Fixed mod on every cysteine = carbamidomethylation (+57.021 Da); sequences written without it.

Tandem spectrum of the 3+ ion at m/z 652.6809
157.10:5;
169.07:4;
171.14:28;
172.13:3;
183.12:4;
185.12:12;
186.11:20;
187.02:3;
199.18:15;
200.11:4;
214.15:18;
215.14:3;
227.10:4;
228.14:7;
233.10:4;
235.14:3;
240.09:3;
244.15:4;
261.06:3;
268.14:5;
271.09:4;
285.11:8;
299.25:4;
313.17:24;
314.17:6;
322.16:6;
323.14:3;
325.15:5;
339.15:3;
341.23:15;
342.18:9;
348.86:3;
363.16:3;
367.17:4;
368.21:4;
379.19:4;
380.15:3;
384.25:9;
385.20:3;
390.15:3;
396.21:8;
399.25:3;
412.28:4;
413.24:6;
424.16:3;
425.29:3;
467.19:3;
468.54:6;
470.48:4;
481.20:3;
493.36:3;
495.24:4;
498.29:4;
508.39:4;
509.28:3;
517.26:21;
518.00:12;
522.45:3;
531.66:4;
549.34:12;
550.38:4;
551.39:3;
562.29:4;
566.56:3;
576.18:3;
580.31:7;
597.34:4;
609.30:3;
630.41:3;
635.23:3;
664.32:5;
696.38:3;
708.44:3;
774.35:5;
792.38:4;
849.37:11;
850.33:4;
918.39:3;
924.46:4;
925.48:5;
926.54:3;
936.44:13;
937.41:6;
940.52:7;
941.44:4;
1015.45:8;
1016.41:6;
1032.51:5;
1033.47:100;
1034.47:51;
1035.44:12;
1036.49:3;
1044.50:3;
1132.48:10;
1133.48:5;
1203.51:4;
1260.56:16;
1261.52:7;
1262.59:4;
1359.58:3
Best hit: VVNVANVGAVPSGQDNIHR(+10) (confidence 0.99)
PTMs: a heavy SILAC label on R19
Theoretical neutral mass: 1955.0212 Da
Precursor mass error: -0.2 ppm
Bonds covered: 15 of 18
Source protein: AP-3 complex subunit beta-1 (AP3B1, O00203)
Organism: Homo sapiens
Annotated peaks:
  171.14 a2
  185.12 y1
  199.18 b2
  313.17 b3
  322.16 y2
  384.25 a4
  412.28 b4
  517.26 y9^2
  549.34 y4
  550.38 y4 13C
  580.31 b6-NH3
  597.34 b6
  664.32 y5
  696.38 b7
  774.35 y6-H2O
  792.38 y6
  849.37 y7
  850.33 y7 13C
  918.39 y8-H2O
  936.44 y8
  937.41 y8 13C
  1015.45 y9-H2O
  1033.47 y9
  1034.47 y9 13C
  1132.48 y10
  1133.48 y10 13C
  1203.51 y11
  1260.56 y12
  1261.52 y12 13C

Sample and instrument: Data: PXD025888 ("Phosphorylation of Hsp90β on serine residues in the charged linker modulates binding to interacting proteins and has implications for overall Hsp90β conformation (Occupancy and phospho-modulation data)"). Organism of origin: Homo sapiens. Measured on Orbitrap Fusion. Fragment m/z values are accurate only to about 0.5.